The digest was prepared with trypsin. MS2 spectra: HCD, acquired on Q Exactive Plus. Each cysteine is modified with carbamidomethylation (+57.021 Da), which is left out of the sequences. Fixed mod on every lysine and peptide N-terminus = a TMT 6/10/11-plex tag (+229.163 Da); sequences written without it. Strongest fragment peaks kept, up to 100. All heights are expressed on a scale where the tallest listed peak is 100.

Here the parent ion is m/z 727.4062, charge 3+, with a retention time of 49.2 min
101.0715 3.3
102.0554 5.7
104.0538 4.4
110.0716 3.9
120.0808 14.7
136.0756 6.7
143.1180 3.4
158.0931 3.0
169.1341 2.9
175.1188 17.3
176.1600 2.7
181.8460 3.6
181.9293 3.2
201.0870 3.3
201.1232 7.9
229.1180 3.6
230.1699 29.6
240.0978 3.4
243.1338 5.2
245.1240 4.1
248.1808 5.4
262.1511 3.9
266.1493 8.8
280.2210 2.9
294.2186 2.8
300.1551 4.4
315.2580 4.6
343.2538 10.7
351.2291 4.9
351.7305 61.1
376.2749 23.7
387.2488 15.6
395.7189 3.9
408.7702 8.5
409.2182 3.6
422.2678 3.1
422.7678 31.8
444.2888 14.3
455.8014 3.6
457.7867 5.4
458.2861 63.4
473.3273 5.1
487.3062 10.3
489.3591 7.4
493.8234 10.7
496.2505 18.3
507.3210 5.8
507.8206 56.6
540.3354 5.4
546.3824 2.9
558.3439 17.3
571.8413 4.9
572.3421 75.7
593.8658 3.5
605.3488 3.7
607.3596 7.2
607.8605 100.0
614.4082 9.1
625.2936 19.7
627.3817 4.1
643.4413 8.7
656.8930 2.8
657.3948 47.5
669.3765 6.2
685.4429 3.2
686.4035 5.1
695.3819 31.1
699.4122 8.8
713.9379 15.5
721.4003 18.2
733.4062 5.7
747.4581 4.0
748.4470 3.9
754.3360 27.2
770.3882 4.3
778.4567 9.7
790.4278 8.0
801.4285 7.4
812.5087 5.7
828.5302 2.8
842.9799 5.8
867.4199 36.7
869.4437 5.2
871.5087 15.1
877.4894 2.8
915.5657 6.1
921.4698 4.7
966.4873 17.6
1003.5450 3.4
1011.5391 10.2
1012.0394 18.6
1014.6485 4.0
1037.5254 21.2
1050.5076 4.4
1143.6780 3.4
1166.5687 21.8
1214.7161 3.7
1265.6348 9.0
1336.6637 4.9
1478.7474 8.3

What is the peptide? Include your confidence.
KDAAAVEAVLEESFSR [almost certain]

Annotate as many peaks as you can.
ion	m/z
y1	175.12
y2	262.15
y3	409.22
y4	496.25
y5	625.29
y6	754.34
y7	867.42
y8	966.49
y9	1037.53
y10	1166.57
y11	1265.63
y12	1336.66
y14	1478.75
b1²⁺	294.22
b2²⁺	351.73
b3²⁺	387.25
b4²⁺	422.77
b5	915.57
b5²⁺	458.29
b6²⁺	507.82
b7	1143.68
b7²⁺	572.34
b8	1214.72
b8²⁺	607.86
b9²⁺	657.39
b10²⁺	713.94
b11²⁺	778.46
b12²⁺	842.98
b15²⁺	1003.55
y1-NH3	158.09
y2-NH3	245.12
b13-H2O²⁺	877.49
parent-H2O³⁺	721.40
internal EA	201.09
internal VE-CO	201.12
internal VE	229.12
internal LE	243.13
internal AVE	300.16
imm. E	102.06
imm. F	120.08
cleaved tag	230.17

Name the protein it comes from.
Helix-turn-helix domain-containing protein (E8L03_10230, A0ABX6NGM3), residues 71 to 86; it is shared, with other genes numbering 1.

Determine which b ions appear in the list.
b1, b2, b3, b4, b5, b6, b7, b8, b9, b10, b11, b12 and b15.

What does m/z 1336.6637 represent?
That peak, m/z 1336.6637, is y12: the last 12 residues (AVEAVLEESFSR), charge 1+.

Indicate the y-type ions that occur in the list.
y1, y2, y3, y4, y5, y6, y7, y8, y9, y10, y11, y12 and y14.